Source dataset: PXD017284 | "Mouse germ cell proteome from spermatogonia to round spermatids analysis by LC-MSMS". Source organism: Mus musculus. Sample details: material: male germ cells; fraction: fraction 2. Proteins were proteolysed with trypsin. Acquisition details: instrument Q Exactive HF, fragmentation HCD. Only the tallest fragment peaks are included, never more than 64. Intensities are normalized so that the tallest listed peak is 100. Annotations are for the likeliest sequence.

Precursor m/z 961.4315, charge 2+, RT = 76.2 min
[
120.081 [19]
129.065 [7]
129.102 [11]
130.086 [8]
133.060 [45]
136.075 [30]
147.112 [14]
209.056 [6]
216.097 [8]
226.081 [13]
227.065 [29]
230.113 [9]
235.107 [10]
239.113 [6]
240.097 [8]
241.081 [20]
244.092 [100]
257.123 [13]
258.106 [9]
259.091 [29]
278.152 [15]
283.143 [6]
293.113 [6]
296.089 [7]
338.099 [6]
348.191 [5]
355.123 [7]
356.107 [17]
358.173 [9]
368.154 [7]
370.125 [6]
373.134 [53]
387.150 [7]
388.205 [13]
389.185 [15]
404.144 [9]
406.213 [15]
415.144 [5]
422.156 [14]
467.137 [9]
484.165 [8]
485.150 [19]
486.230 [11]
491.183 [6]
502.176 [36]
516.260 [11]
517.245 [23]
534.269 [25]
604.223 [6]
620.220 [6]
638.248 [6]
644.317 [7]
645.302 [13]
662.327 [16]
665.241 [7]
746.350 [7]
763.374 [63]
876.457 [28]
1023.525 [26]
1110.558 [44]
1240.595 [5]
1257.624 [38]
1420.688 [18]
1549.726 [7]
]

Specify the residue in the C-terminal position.
Lysine (K).

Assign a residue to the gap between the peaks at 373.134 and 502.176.
Observed 129.042, residue mass 129.043, matched to glutamate (E).

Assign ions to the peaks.
F immonium at 120.081; y1-H2O at 129.102; y1-NH3 at 130.086; Y immonium at 136.075; y1 at 147.112; a2 at 216.097; b2-H2O at 226.081; b2-NH3 at 227.065; int. TQ at 230.113; int. FS at 235.107; int. QE-H2O at 240.097; int. EE-H2O at 241.081; b2 at 244.092; int. QQ at 257.123; int. QE at 258.106; int. EE at 259.091; y2 at 278.152; int. EY at 293.113; int. SFI at 348.191; b3-H2O at 355.123; b3-NH3 at 356.107; int. TQQ at 358.173; b3 at 373.134; int. QEE at 387.150; y3-NH3 at 389.185; int. EEY-H2O at 404.144; y3 at 406.213; int. EEY at 422.156; b4-H2O at 484.165; b4-NH3 at 485.150; int. TQQQ at 486.230; b4 at 502.176; y4-H2O at 516.260; y4-NH3 at 517.245; y4 at 534.269; y5-NH3 at 645.302; y5 at 662.327; b5 at 665.241; y6-NH3 at 746.350; y6 at 763.374; y7 at 876.457; y8 at 1023.525; y9 at 1110.558; y10-NH3 at 1240.595; y10 at 1257.624; y11 at 1420.688; y12 at 1549.726

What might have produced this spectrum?
1. DQEEYFSFITQQQMK | 0.99